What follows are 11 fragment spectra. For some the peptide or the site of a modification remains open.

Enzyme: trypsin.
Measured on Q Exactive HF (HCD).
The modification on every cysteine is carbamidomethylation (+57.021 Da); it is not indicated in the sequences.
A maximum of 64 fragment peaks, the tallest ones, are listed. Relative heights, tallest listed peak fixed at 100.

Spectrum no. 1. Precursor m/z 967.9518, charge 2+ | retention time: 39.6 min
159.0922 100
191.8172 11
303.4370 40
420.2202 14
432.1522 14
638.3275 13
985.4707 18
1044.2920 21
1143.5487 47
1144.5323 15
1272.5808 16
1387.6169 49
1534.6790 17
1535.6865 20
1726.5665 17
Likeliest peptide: LTWFDEGTAEFFAGSTR, probability 90%
Chemical formula: C89H123N21O28; Matched intensity: 71%; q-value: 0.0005
Fragment assignments:
| m/z | ion |
|---|---|
| 420.2202 | y4 |
| 638.3275 | y6 +FA |
| 985.4707 | y9 +AEF |
| 1143.5487 | y11 +GT |
| 1272.5808 | y12 +E |
| 1387.6169 | y13 +D |
| 1534.6790 | y14 +F |
| 159.0922 | Imm-W |
| 1535.6865 | y14+i |

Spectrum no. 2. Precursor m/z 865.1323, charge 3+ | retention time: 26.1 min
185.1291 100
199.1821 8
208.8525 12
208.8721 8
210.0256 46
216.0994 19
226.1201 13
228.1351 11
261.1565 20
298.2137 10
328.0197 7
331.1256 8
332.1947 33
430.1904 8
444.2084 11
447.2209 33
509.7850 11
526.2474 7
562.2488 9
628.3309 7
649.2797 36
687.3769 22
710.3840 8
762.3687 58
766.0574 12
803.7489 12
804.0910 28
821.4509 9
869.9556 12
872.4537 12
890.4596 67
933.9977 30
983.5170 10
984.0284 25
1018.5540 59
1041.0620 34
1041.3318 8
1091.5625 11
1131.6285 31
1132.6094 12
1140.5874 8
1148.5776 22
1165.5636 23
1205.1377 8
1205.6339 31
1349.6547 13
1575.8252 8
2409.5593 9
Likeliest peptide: AILNTDVKSYDEIIKKLSDDANK, probability 99%
Chemical formula: C113H189N29O40; Matched intensity: 73%; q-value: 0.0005
Fragment assignments:
| m/z | ion |
|---|---|
| 261.1565 | y2 +NK |
| 332.1947 | y3 +A |
| 447.2209 | y4 +D |
| 562.2488 | y5 +D |
| 649.2797 | y6 +S |
| 762.3687 | y7 +L |
| 890.4596 | y8 +K |
| 1018.5540 | y9 +K |
| 509.7850 | y9(2+) |
| 1131.6285 | y10 +I |
| 687.3769 | y12(2+) +EI |
| 869.9556 | y15(2+) +SYD |
| 933.9977 | y16(2+) +K |
| 983.5170 | y17(2+) +V |
| 1041.0620 | y18(2+) +D |
| 1091.5625 | y19(2+) +T |
| 1148.5776 | y20(2+) +N |
| 766.0574 | y20(3+) |
| 1205.1377 | y21(2+) +L |
| 185.1291 | b2 +AI |
| 298.2137 | b3 +L |
| 628.3309 | b6 +NTD |
| 1349.6547 | b12 |
| 1575.8252 | b14 +II |
| 430.1904 | y4-17 |
| 872.4537 | y8-18 |
| 710.3840 | b7-17 |
| 216.0994 | int NT |
| 228.1351 | int LN |
| 331.1256 | int NTD |
| 444.2084 | int LNTD |

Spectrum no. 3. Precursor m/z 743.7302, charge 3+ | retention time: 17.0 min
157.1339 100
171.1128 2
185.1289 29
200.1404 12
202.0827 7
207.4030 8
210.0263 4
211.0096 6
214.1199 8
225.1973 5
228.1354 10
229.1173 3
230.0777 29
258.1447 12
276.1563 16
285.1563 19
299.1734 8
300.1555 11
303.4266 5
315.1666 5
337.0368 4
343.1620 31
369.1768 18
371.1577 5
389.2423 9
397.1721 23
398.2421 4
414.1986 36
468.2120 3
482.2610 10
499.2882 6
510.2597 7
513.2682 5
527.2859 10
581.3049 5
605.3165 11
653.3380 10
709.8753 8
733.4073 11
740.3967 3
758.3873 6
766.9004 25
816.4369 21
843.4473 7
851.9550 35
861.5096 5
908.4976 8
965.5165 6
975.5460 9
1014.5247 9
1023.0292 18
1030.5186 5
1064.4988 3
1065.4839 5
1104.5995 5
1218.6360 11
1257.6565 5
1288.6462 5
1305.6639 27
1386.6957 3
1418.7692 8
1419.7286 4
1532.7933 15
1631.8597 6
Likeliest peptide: AIDNLAVNLSNENKKSEIEK, probability 99%
Chemical formula: C94H161N27O35; Matched intensity: 86%; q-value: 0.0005
Fragment assignments:
| m/z | ion |
|---|---|
| 276.1563 | y2 +EK |
| 389.2423 | y3 +I |
| 605.3165 | y5 +SE |
| 733.4073 | y6 +K |
| 861.5096 | y7 +K |
| 975.5460 | y8 +N |
| 1104.5995 | y9 +E |
| 1218.6360 | y10 +N |
| 1305.6639 | y11 +S |
| 653.3380 | y11(2+) |
| 1418.7692 | y12 +L |
| 709.8753 | y12(2+) |
| 1532.7933 | y13 +N |
| 766.9004 | y13(2+) |
| 1631.8597 | y14 +V |
| 816.4369 | y14(2+) |
| 851.9550 | y15(2+) +A |
| 908.4976 | y16(2+) +L |
| 965.5165 | y17(2+) +N |
| 1023.0292 | y18(2+) +D |
| 185.1289 | b2 +AI |
| 300.1555 | b3 +D |
| 414.1986 | b4 +N |
| 527.2859 | b5 +L |
| 258.1447 | y2-18 |
| 1288.6462 | y11-17 |
| 758.3873 | y13-17(2+) |
| 843.4473 | y15-17(2+) |
| 1014.5247 | y18-17(2+) |
| 397.1721 | b4-17 |
| 510.2597 | b5-17 |
| 157.1339 | a2 |
| 499.2882 | a5 |
| 171.1128 | int AV |
| 200.1404 | int NL-28 |
| 202.0827 | int SN |
| 214.1199 | int VN |
| 228.1354 | int NL |
| 229.1173 | int ID |
| 230.0777 | int DN |
| 285.1563 | int AVN |
| 299.1734 | int NLA |
| 315.1666 | int NLS |
| 343.1620 | int IDN |
| 398.2421 | int NLAV |

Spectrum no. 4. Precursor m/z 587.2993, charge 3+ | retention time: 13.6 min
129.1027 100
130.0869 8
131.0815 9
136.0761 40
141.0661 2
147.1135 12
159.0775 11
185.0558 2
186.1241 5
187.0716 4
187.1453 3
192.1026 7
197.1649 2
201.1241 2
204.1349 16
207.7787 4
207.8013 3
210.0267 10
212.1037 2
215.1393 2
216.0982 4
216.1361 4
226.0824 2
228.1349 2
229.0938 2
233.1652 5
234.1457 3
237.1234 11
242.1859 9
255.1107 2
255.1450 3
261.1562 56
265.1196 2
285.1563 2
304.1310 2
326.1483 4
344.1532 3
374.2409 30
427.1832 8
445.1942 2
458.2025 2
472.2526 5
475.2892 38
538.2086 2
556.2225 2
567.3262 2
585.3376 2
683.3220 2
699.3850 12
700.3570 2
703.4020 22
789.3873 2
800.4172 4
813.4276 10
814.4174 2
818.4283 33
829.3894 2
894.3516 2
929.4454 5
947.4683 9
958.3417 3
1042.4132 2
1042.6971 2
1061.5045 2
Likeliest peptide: IKAGGGTNNEDDLTLGGK, probability 99%
Chemical formula: C72H122N22O29; Matched intensity: 72%; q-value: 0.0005
Fragment assignments:
| m/z | ion |
|---|---|
| 147.1135 | y1 +K |
| 204.1349 | y2 +G |
| 261.1562 | y3 +G |
| 131.0815 | y3(2+) |
| 374.2409 | y4 +L |
| 475.2892 | y5 +T |
| 703.4020 | y7 +DL |
| 818.4283 | y8 +D |
| 947.4683 | y9 +E |
| 1061.5045 | y10 +N |
| 242.1859 | b2 +IK |
| 585.3376 | b7 |
| 699.3850 | b8 +N |
| 813.4276 | b9 +N |
| 129.1027 | y1-18 |
| 130.0869 | y1-17 |
| 186.1241 | y2-18 |
| 800.4172 | y8-18 |
| 567.3262 | b7-18 |
| 141.0661 | int GT-18 |
| 159.0775 | int GT |
| 187.1453 | int LT-28 |
| 215.1393 | int LT |
| 216.0982 | int TN |
| 228.1349 | int LGG |
| 229.0938 | int NN |
| 445.1942 | int DDLT |

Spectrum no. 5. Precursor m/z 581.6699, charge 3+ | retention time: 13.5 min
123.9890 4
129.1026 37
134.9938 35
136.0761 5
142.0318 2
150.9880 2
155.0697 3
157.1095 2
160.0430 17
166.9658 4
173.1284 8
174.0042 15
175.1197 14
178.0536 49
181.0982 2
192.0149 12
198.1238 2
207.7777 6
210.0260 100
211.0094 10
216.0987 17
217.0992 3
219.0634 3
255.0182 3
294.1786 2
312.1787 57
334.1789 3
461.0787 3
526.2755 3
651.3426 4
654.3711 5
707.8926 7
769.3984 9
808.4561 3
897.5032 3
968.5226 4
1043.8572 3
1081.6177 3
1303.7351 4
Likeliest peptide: KSILGYLAKDKVDHR, probability 99%
Chemical formula: C78H131N23O22; Matched intensity: 25%; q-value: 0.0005
Fragment assignments:
| m/z | ion |
|---|---|
| 175.1197 | y1 +R |
| 312.1787 | y2 +H |
| 526.2755 | y4 +VD |
| 654.3711 | y5 +K |
| 769.3984 | y6 +D |
| 897.5032 | y7 +K |
| 968.5226 | y8 +A |
| 1081.6177 | y9 +L |
| 707.8926 | y12(2+) +LGY |
| 157.1095 | y1-18 |
| 198.1238 | b2-18 |
| 334.1789 | int LGY |
| 136.0761 | Imm-Y |

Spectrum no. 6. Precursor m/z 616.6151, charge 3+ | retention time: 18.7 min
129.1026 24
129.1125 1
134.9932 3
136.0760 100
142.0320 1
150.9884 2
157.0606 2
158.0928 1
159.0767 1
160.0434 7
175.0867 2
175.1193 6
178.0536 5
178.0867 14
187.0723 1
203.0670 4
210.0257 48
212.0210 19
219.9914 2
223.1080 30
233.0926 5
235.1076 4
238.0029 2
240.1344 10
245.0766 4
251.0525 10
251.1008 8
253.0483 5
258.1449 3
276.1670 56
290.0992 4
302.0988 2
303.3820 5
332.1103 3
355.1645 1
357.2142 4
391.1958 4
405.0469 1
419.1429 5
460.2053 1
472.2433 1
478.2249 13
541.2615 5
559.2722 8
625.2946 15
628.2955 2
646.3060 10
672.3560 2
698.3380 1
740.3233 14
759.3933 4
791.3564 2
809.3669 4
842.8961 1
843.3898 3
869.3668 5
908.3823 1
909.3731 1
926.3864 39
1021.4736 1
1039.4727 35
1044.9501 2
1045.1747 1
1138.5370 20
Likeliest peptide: YSSDEKVLGEDFSDTR, probability 99%
Chemical formula: C78H118N20O32; Matched intensity: 68%; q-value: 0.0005
Fragment assignments:
| m/z | ion |
|---|---|
| 175.1193 | y1 +R |
| 276.1670 | y2 +T |
| 391.1958 | y3 +D |
| 478.2249 | y4 +S |
| 625.2946 | y5 +F |
| 740.3233 | y6 +D |
| 869.3668 | y7 +E |
| 926.3864 | y8 +G |
| 1039.4727 | y9 +L |
| 1138.5370 | y10 +V |
| 698.3380 | y12(2+) +EK |
| 842.8961 | y15(2+) +SSD |
| 251.1008 | b2 +YS |
| 809.3669 | b7 |
| 158.0928 | y1-17 |
| 908.3823 | y8-18 |
| 1021.4736 | y9-18 |
| 233.0926 | b2-18 |
| 791.3564 | b7-18 |
| 223.1080 | a2 |
| 159.0767 | int GE-28 |
| 187.0723 | int GE |
| 203.0670 | int SD |
| 235.1076 | int FS |
| 240.1344 | int EK-18 |
| 245.0766 | int DE |
| 258.1449 | int EK |
| 290.0992 | int SSD |
| 302.0988 | int GED |
| 332.1103 | int SDE |
| 357.2142 | int EKV |
| 419.1429 | int SSDE |
| 460.2053 | int SDEK |
| 472.2433 | int DEKV |
| 129.1125 | Imm-R |
| 136.0760 | Imm-Y |

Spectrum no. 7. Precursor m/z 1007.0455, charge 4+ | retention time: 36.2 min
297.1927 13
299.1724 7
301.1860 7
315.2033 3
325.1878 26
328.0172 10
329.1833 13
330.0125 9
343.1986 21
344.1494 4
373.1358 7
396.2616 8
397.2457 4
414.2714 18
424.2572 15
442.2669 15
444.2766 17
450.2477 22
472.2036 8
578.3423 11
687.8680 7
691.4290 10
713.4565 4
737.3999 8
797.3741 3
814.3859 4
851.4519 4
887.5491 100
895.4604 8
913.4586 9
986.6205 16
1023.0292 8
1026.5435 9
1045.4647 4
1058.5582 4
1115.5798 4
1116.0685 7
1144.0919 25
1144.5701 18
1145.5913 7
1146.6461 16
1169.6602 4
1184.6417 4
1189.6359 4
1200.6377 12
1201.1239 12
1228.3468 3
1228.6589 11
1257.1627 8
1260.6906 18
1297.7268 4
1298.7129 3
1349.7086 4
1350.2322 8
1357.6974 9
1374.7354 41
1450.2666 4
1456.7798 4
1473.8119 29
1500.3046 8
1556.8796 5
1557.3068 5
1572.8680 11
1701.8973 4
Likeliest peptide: LGTAVQDEVITSLGKLIGNASANAEVVNNCVPVLKQFR, probability 99%
Chemical formula: C175H294N50O56S; Matched intensity: 79%; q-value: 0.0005
Fragment assignments:
| m/z | ion |
|---|---|
| 450.2477 | y3 +QFR |
| 578.3423 | y4 +K |
| 691.4290 | y5 +L |
| 887.5491 | y7 +PV |
| 444.2766 | y7(2+) |
| 986.6205 | y8 +V |
| 1146.6461 | y9 +C |
| 1260.6906 | y10 +N |
| 1374.7354 | y11 +N |
| 687.8680 | y11(2+) |
| 1473.8119 | y12 +V |
| 737.3999 | y12(2+) |
| 1572.8680 | y13 +V |
| 1701.8973 | y14 +E |
| 851.4519 | y14(2+) |
| 1023.0292 | y18(2+) |
| 1058.5582 | y19(2+) +A |
| 1115.5798 | y20(2+) +N |
| 1144.0919 | y21(2+) +G |
| 1200.6377 | y22(2+) +I |
| 1257.1627 | y23(2+) +L |
| 1349.7086 | y25(2+) +GK |
| 1500.3046 | y28(2+) +TSL |
| 1556.8796 | y29(2+) +I |
| 1228.3468 | y34(3+) |
| 343.1986 | b4 |
| 442.2669 | b5 +V |
| 814.3859 | b8 +QDE |
| 913.4586 | b9 +V |
| 1026.5435 | b10 +I |
| 1357.6974 | y11-17 |
| 1456.7798 | y12-17 |
| 325.1878 | b4-18 |
| 424.2572 | b5-18 |
| 797.3741 | b8-17 |
| 895.4604 | b9-18 |
| 315.2033 | a4 |
| 414.2714 | a5 |
| 299.1724 | int AVQ |
| 329.1833 | int GTAV |
| 373.1358 | int QDE |
| 472.2036 | int VQDE |

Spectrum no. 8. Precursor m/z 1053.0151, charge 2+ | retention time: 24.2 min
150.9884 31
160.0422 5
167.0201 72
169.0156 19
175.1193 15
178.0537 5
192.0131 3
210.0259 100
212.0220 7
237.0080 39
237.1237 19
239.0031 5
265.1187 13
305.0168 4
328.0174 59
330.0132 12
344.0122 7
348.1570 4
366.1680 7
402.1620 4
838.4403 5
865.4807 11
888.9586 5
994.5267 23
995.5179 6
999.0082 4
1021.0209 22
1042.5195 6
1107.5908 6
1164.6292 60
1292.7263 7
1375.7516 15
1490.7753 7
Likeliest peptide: TYTANDM(ox)KGIETFTEVLR, probability 90%
Chemical formula: C91H145N23O32S; Matched intensity: 30%; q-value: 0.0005
Fragment assignments:
| m/z | ion |
|---|---|
| 175.1193 | y1 +R |
| 865.4807 | y7 |
| 994.5267 | y8 +E |
| 1164.6292 | y10 +GI |
| 1292.7263 | y11 +K |
| 265.1187 | b2 +TY |
| 366.1680 | b3 +T |
| 348.1570 | b3-18 |
| 237.1237 | a2 |
| 1021.0209 | prec-64(2+) |
| 402.1620 | int TAND |

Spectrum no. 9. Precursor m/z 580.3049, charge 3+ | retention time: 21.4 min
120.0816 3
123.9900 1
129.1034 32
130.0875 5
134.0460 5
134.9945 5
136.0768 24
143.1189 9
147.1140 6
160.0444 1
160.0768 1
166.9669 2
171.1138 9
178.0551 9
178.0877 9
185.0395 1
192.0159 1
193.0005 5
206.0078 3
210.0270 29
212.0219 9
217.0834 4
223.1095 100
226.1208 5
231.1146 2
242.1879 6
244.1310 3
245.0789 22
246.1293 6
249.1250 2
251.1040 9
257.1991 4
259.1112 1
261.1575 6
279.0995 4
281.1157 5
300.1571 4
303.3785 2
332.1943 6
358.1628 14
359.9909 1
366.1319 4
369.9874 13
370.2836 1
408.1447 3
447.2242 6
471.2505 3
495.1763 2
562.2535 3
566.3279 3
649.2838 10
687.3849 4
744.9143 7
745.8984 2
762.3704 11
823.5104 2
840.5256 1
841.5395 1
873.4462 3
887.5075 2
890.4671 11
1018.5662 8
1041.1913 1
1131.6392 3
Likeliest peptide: SYDEIIKKLSDDANK, probability 90%
Chemical formula: C75H123N19O28; Matched intensity: 68%; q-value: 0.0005
Fragment assignments:
| m/z | ion |
|---|---|
| 147.1140 | y1 +K |
| 261.1575 | y2 +N |
| 332.1943 | y3 +A |
| 447.2242 | y4 +D |
| 562.2535 | y5 +D |
| 649.2838 | y6 +S |
| 762.3704 | y7 +L |
| 890.4671 | y8 +K |
| 1018.5662 | y9 +K |
| 1131.6392 | y10 +I |
| 566.3279 | y10(2+) |
| 687.3849 | y12(2+) +EI |
| 744.9143 | y13(2+) +D |
| 251.1040 | b2 +SY |
| 366.1319 | b3 +D |
| 495.1763 | b4 +E |
| 129.1034 | y1-18 |
| 130.0875 | y1-17 |
| 244.1310 | y2-17 |
| 873.4462 | y8-17 |
| 223.1095 | a2 |
| 217.0834 | int DE-28 |
| 242.1879 | int IK |
| 245.0789 | int DE |
| 257.1991 | int KK |
| 279.0995 | int YD |
| 358.1628 | int DEI |
| 370.2836 | int IKK |
| 408.1447 | int YDE |
| 471.2505 | int DEII |
| 136.0768 | Imm-Y |

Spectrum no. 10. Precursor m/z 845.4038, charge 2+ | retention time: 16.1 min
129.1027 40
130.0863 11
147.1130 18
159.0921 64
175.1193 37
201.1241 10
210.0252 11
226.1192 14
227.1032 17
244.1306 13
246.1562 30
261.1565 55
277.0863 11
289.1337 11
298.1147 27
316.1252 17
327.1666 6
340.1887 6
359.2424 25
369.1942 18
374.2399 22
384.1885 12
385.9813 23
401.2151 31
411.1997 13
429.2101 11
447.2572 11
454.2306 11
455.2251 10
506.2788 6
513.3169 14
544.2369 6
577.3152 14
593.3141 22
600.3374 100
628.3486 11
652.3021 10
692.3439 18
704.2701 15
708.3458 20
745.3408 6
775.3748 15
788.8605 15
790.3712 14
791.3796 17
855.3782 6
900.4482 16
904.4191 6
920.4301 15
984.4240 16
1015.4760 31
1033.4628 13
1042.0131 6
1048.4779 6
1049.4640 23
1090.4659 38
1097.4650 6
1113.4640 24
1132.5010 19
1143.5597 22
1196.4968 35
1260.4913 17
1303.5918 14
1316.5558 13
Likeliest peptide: LSWCKDGQDPEINK, probability 99%
Chemical formula: C72H112N20O25S; Matched intensity: 45%; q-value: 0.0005
Fragment assignments:
| m/z | ion |
|---|---|
| 147.1130 | y1 +K |
| 261.1565 | y2 +N |
| 374.2399 | y3 +I |
| 600.3374 | y5 +PE |
| 900.4482 | y8 +GQD |
| 1015.4760 | y9 +D |
| 1143.5597 | y10 +K |
| 1303.5918 | y11 +C |
| 652.3021 | y11(2+) |
| 745.3408 | y12(2+) +W |
| 788.8605 | y13(2+) +S |
| 201.1241 | b2 +LS |
| 1090.4659 | b9 |
| 1316.5558 | b11 +PE |
| 129.1027 | y1-18 |
| 130.0863 | y1-17 |
| 244.1306 | y2-17 |
| 369.1942 | b3-18 |
| 340.1887 | int PEI |
| 429.2101 | int KDGQ |
| 454.2306 | int PEIN |
| 159.0921 | Imm-W |

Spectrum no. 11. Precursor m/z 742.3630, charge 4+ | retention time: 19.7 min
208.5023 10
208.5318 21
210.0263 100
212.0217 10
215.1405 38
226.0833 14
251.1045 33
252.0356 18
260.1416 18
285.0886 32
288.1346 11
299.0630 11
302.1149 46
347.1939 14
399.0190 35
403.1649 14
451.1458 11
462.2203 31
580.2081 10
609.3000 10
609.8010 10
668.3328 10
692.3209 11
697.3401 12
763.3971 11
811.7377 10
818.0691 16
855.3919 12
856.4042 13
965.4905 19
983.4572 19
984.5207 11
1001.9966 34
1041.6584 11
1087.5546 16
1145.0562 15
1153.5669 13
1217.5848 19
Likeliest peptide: ITWDYDGIGSNGKKVDHDKFLDDAEK, probability 60%; alternatively another sequence or form, probability 40%
Fragment assignments:
| m/z | ion |
|---|---|
| 347.1939 | y3 +AEK |
| 462.2203 | y4 +D |
| 965.4905 | y8 |
| 1217.5848 | y10 +HD |
| 609.3000 | y10(2+) |
| 1001.9966 | y18(2+) |
| 668.3328 | y18(3+) |
| 215.1405 | b2 +IT |
| 403.1649 | int TWD |
| 451.1458 | int DYDG |
| 580.2081 | int WDYD |
| 609.8010 | y10(2+)+i |